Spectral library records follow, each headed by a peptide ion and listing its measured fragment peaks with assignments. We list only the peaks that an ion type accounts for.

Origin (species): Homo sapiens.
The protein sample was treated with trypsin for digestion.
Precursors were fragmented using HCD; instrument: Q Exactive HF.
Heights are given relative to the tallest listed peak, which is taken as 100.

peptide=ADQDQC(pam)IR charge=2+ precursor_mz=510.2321
84.045:47 [immonium Q-NH3] | 86.097:78 [immonium L/I] | 88.040:12 [immonium D]
101.071:84 [immonium Q] | 112.087:32 [immonium R-NH3] | 159.076:46 [a_2+]
175.119:100 [y_1+] | 187.071:56 [b_2+] | 288.203:37 [y_2+]
408.193:63 [y_6-H2O++] | 462.250:62 [y_3+] | 573.283:12 [y_4-NH3+]
590.308:67 [y_4+] | 705.331:87 [y_5+] | 816.358:26 [y_6-NH3+]
833.391:23 [y_6+]
Certainty: 99%